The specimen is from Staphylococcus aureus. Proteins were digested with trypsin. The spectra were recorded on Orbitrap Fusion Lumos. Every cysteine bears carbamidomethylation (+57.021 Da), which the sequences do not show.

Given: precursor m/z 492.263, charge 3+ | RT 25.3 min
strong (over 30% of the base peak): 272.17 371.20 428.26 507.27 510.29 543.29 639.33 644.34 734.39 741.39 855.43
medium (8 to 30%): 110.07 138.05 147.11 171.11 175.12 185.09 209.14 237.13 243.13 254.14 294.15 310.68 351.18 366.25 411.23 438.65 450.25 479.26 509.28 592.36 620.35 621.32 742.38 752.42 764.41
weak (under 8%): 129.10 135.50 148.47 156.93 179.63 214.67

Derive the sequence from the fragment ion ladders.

From precursor m/z 492.263 and charge 3+, the neutral mass comes to 1473.767 Da.

y series, read from the C-terminus, starting from water plus a proton (19.018):
y1 175.12: +156.10 = R
y2 272.17: +97.05 = P
y 428.26: +156.09 = a gap that could be R, or G + V
y 543.29: +115.03 = maybe D
y 644.34: +101.05 = T
y 741.39: +97.05 = P
y 855.43: +114.04 = maybe N, or G + G
Delta (MH+ - last y): 619.34 = an unassigned stretch

The b series goes from the N-terminus, and its starting value is a proton (1.007):
b2 237.13: +236.12 = a gap that could be H + V
b3 351.18: +114.05 = N
b4 450.25: +99.07 = V
b5 507.27: +57.02 = G
b6 620.35: +113.08 = L/I
b 734.39: +114.04 = maybe N, or G + G

Result: (236.12 Da)NVGL(114.04 Da)PT(115.03 Da)(156.09 Da)PR, incomplete where a mass is shown. Each L may be isoleucine.

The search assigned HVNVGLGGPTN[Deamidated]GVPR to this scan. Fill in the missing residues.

The gap of 236.12 is HV, calculated 236.127.
The gap of 114.04 is GG, calculated 114.043.
The gap of 115.03 is N[Deamidated], calculated 115.027.
The gap of 156.09 is GV, calculated 156.090.
The peptide's calculated mass is 1473.769 Da.

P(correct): 0.99
Ions assigned: Imm-H (110.07) | int(GL) (171.11) | y1 (175.12) | a2 (209.14) | b2 (237.13) | b5^2 (254.14) | y2 (272.17) | b6^2 (310.68) | b3 (351.18) | y7^2 (371.20) | y4 (428.26) | b4 (450.25) | b5 (507.27) | y5 (543.29) | a6 (592.36) | b6 (620.35) | y6 (644.34) | b8 (734.39) | y7 (741.39) | y9 (855.43)